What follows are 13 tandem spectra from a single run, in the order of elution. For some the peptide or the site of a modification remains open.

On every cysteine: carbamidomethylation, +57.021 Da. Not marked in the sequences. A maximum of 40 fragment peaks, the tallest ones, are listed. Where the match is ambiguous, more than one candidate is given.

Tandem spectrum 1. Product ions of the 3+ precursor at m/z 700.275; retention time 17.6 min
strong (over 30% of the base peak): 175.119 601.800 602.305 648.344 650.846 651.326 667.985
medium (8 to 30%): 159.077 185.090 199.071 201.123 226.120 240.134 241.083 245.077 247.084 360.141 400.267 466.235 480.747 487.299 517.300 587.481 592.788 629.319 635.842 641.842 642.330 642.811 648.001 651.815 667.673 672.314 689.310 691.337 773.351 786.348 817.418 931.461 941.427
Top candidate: SAS[Phospho]S[Phospho]DTSEELNSQDSPKR with an M+1 precursor 0.20; else SASS[Phospho]DTS[Phospho]EELNSQDSPKR with an M+1 precursor 0.15; else SASS[Phospho]DT[Phospho]SEELNSQDSPKR with an M+1 precursor 0.15; else SAS[Phospho]SDT[Phospho]SEELNSQDSPKR with an M+1 precursor 0.10
Ions assigned for the first candidate:
159.077 b2
175.119 y1
400.267 y3
466.235 y8(2+)
487.299 y4
642.811 y11-18(2+)
651.815 y11(2+)
817.418 y7
931.461 y8

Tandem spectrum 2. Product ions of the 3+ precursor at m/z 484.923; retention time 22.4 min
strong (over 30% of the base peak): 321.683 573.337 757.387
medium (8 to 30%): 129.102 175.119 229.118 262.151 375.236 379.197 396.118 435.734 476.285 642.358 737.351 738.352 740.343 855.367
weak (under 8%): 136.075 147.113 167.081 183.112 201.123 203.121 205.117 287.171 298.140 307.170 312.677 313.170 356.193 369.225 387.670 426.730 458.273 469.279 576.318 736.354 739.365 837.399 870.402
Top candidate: unassigned

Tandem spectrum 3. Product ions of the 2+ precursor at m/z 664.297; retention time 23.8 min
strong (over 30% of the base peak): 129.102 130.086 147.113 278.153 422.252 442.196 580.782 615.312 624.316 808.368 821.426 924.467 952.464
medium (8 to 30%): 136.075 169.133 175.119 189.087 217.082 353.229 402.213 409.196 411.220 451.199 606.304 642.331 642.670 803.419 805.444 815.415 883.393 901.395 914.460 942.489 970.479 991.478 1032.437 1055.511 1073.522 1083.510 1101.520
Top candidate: PVRS[Phospho]PGGSTMMK 0.90
Ions assigned:
129.102 y1-18
130.086 y1-17
147.113 y1
169.133 a2
189.087 internal ST
278.153 y2
353.229 b3
409.196 y3
411.220 b9-98(2+)
422.252 b4-98
451.199 b9-18(2+)
615.312 precursor-98(2+)
808.368 y8
821.426 b9-98
901.395 b9-18
952.464 b10-98
1032.437 b10-18
1083.510 b11-98

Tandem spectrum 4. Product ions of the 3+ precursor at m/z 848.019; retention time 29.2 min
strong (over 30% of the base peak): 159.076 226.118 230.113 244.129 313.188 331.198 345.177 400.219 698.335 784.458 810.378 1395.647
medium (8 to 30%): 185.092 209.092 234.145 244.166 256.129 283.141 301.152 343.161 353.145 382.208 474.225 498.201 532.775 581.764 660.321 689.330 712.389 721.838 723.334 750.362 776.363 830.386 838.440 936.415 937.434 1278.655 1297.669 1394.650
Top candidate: DKTESVTSGPLS[Phospho]PEGS[Phospho]PSKS[Phospho]PSK 0.65; else DKTESVTS[Phospho]GPLSPEGS[Phospho]PSKS[Phospho]PSK 0.10; else DKTESVT[Phospho]SGPLSPEGS[Phospho]PSKS[Phospho]PSK 0.05
Ions assigned for the first candidate:
185.092 internal PS
226.118 b2-18
234.145 y2
244.129 b2
313.188 y3-18
331.198 y3
343.161 internal TSGP
345.177 b3
400.219 y4-98
474.225 b4
498.201 y4
581.764 y11-98(2+)
660.321 b6
810.378 y7
830.386 b8-18
936.415 y9-98

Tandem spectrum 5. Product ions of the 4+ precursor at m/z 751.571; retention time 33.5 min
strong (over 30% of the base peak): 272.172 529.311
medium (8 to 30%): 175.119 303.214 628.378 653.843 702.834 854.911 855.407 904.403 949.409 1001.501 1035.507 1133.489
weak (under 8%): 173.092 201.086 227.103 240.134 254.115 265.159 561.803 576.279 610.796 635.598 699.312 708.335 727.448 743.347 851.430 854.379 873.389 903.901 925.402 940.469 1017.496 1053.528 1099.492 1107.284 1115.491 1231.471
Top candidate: EN[Deamidated]GKSEAVGPEPGS[Phospho]S[Phospho]GEETSDAVVPEKR 0.85
Ions assigned:
175.119 y1
265.159 y4(2+)
303.214 y2
529.311 y4
628.378 y5
635.598 y17(3+)
727.448 y6
873.389 b9
903.901 y17-98(2+)
904.403 y17-98(2+) M+1
1099.492 b11

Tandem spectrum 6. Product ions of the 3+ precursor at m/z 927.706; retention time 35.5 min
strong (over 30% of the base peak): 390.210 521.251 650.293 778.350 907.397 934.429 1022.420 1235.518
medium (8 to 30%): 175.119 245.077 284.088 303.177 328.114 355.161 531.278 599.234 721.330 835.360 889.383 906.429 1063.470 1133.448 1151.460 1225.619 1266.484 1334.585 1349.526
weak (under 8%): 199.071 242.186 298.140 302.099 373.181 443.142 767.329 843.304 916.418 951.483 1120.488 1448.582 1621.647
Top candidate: KLSSNCSGVEGDVT[Phospho]DEDEGAEMSQR with an M+1 precursor 0.50; else KLSS[Phospho]N[Deamidated]CSGVEGDVTDEDEGAEMSQR 0.25; else KLS[Phospho]SNCSGVEGDVTDEDEGAEMSQR with an M+1 precursor 0.10; else KLSS[Phospho]NCSGVEGDVTDEDEGAEMSQR with an M+1 precursor 0.10
Ions assigned for the first candidate:
175.119 y1
242.186 b2
245.077 internal DE
284.088 internal EGD-18
302.099 internal EGD
303.177 y2
373.181 y3-17
390.210 y3
521.251 y4
650.293 y5
721.330 y6
778.350 y7
889.383 y8-18
907.397 y8
916.418 b9-17
1022.420 y9
1133.448 y10-18
1151.460 y10
1266.484 y11
1349.526 y12-98

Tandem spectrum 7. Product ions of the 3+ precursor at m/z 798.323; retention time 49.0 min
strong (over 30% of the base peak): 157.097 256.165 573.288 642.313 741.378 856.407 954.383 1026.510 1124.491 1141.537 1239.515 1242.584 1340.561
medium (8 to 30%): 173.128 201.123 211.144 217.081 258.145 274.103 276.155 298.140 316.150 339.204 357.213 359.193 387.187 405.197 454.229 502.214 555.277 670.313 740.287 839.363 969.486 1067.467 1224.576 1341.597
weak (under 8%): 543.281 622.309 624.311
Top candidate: no reliable match

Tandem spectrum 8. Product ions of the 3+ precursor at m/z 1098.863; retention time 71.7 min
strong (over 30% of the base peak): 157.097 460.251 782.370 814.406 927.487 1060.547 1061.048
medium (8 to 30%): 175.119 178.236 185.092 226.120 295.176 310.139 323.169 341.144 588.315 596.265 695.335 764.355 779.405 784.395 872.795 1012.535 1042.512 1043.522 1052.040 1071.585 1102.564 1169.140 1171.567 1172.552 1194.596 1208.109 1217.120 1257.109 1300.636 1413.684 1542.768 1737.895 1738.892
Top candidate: SPPDQSAVPNT[Phospho]PPSTPVKLEEDLPQEPTSR with an M+1 precursor 0.65; else SPPDQS[Phospho]AVPNTPPSTPVKLEEDLPQEPTSR with an M+1 precursor 0.15
Ions assigned for the first candidate:
157.097 a2
175.119 y1
185.092 b2
226.120 internal PQ
310.139 internal PPD
341.144 internal PDQ
460.251 y4
596.265 internal PPDQSA
764.355 b8-18
782.370 b8
814.406 y7
927.487 y8
1042.512 y9
1043.522 y9 M+1
1052.040 y19-17(2+)
1060.547 y19(2+)
1061.048 y19(2+) M+1
1171.567 y10
1413.684 y12
1737.895 y15
1738.892 y15 M+1

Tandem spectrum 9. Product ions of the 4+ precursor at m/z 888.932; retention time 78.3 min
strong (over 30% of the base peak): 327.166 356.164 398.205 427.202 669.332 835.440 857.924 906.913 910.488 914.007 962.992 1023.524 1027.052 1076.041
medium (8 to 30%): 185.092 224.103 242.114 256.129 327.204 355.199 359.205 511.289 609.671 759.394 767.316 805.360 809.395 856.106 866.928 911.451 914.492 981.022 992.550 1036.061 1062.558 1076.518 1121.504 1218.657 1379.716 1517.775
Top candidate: RLNNLS[Phospho]PASHLASSSPPPGLPSGLPSGLPSGS[Phospho]PSR with an M+1 precursor 0.35; else RLNNLS[Phospho]PASHLASSSPPPGLPSGLPSGLPS[Phospho]GSPSR with an M+1 precursor 0.10
Ions assigned for the first candidate:
359.205 y3
669.332 y7-98
759.394 b15-98(2+)
767.316 y7
911.451 y19-18(2+)
1023.524 y11-98
1121.504 y11
1517.775 b15-98

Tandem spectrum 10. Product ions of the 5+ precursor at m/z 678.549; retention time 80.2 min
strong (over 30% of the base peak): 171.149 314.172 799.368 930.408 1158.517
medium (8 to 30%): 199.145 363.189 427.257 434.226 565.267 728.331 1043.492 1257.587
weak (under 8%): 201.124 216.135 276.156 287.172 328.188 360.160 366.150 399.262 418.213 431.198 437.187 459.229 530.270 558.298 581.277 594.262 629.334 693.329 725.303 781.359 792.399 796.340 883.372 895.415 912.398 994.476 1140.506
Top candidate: unassigned

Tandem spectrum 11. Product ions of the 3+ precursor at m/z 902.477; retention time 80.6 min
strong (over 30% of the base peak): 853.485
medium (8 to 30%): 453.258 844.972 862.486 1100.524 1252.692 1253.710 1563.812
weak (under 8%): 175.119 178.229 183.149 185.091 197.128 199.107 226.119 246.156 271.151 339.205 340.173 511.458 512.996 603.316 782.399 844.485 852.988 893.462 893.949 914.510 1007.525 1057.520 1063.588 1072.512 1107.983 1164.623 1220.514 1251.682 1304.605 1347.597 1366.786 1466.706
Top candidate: unknown

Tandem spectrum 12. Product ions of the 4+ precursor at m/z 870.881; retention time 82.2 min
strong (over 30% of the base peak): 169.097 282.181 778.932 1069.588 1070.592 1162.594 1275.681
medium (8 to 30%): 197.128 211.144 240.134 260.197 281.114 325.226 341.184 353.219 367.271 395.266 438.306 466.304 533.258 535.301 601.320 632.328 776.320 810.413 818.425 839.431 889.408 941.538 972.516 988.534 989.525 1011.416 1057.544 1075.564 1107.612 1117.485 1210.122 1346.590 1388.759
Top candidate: none found

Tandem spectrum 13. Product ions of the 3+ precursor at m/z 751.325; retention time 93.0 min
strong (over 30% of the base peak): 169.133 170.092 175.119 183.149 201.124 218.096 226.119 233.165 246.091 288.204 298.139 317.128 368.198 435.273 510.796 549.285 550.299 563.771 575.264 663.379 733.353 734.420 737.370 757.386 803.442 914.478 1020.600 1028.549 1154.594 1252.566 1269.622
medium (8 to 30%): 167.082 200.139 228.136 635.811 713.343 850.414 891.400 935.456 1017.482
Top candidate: NMANLSGVNGS[Phospho]PQS[Phospho]ALDFIR with an M+1 precursor 0.75; else NMANLS[Phospho]GVN[Deamidated]GSPQS[Phospho]ALDFIR 0.15; else NMANLS[Phospho]GVNGSPQS[Phospho]ALDFIR with an M+1 precursor 0.05
Ions assigned for the first candidate:
175.119 y1
200.139 internal NL-28
201.124 internal LS
218.096 a2
226.119 internal PQ
228.136 internal NL
246.091 b2
288.204 y2
317.128 b3
435.273 y3
550.299 y4
563.771 y9(2+)
663.379 y5
733.353 y13-98(2+)
734.420 y6
803.442 y7-98
1028.549 y9-98
1252.566 b13-98

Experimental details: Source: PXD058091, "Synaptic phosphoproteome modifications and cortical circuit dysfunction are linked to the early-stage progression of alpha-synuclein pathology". The specimen is from Mus musculus. The sample: strain: C57; material: sensorimotor cortex homogenate; treatment: alpha-synuclein preformed fibrils; time: 3 months post-injection; extract: phosphopeptide enrichment (PolyMAC). Peptides were generated by digestion with trypsin. Spectra were acquired by HCD fragmentation; the instrument was Orbitrap Fusion Lumos.